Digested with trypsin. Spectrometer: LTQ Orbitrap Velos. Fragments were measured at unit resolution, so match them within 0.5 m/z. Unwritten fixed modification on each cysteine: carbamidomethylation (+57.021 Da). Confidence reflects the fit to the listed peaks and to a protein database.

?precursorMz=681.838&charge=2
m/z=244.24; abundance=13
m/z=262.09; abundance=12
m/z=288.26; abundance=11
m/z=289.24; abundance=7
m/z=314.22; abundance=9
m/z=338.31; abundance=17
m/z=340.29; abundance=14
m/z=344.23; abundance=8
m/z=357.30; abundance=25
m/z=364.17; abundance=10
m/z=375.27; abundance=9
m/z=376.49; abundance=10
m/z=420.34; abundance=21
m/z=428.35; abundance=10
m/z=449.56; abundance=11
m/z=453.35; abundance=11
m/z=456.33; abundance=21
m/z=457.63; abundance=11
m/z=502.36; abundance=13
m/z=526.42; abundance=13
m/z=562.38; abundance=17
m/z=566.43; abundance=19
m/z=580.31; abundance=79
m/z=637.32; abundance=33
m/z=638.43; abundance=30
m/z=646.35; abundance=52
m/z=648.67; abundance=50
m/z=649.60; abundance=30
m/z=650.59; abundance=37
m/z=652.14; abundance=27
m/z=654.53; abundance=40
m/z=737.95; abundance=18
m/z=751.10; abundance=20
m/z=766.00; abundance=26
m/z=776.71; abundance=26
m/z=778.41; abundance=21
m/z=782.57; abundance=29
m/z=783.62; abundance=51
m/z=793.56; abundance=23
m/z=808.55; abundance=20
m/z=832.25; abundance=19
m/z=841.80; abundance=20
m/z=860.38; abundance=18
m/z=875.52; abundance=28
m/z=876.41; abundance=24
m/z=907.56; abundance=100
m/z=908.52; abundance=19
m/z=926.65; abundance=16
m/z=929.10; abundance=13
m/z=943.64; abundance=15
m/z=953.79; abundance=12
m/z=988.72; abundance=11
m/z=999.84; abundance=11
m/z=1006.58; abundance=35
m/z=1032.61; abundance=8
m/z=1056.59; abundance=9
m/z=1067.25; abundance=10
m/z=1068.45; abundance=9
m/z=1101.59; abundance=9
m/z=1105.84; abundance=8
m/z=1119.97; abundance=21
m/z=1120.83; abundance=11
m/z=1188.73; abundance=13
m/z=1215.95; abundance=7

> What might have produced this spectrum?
{"DQLVDLVCSASR": "high"}

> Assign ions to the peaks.
b2	244.24
b3-NH3	340.29
b3	357.30
y4	420.34
a4	428.35
b4	456.33
y5-H2O	562.38
y5	580.31
b7	783.62
y8	907.56
y8 iso1	908.52
b8	943.64
y9	1006.58
b10	1101.59
b11	1188.73

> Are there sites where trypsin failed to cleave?
No, none.

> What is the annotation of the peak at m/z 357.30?
m/z 357.30 represents b3, namely the first 3 residues (DQL), charge 1+.